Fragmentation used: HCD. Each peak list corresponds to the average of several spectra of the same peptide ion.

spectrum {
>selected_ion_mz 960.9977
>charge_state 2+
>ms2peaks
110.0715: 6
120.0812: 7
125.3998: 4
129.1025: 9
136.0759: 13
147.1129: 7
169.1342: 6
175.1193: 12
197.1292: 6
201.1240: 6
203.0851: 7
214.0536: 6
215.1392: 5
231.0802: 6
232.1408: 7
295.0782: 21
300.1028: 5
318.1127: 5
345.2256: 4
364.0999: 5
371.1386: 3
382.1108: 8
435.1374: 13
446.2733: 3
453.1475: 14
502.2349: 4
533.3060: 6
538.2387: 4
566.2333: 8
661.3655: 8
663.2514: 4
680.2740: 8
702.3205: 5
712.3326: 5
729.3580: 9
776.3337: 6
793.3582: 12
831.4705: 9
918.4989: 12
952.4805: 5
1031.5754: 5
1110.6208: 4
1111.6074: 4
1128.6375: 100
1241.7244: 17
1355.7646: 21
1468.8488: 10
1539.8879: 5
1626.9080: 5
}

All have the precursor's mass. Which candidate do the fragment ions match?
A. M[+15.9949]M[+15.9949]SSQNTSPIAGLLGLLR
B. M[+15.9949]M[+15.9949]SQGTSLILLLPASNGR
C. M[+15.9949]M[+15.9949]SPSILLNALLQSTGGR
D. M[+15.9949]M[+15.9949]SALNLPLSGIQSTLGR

Answer: D
For the b and y ions, the match counts are 5 for A, 6 for B, 8 for C and 20 for D.

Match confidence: 0.99
Identified fragments: y(1)+ = 175.12, y(2)+ = 232.14, y(3)+ = 345.23, y(4)+ = 446.27, y(5)+ = 533.31, y(6)+ = 661.37, y(8)+ = 831.47, y(9)+ = 918.50, y(11)+ = 1128.64, y(12)+ = 1241.72, y(13)+ = 1355.76, y(14)+ = 1468.85, y(15)+ = 1539.89, y(16)+ = 1626.91, b(2)+ = 295.08, b(3)+ = 382.11, b(4)+ = 453.15, b(5)+ = 566.23, b(6)+ = 680.27, b(7)+ = 793.36, y(11)-H2O+ = 1110.62, y(11)-NH3+ = 1111.61, b(2)-CH4SO+ = 231.08, b(3)-CH4SO+ = 318.11, b(3)-H2O+ = 364.10, b(4)-H2O+ = 435.14, b(5)-CH4SO+ = 502.23, b(6)-NH3+ = 663.25, b(7)-CH4SO+ = 729.36, b(7)-NH3+ = 776.33, a(5)+ = 538.24, precursor-NH3++ = 952.48, int. TL-H2O = 197.13, int. LS = 201.12, int. TL = 215.14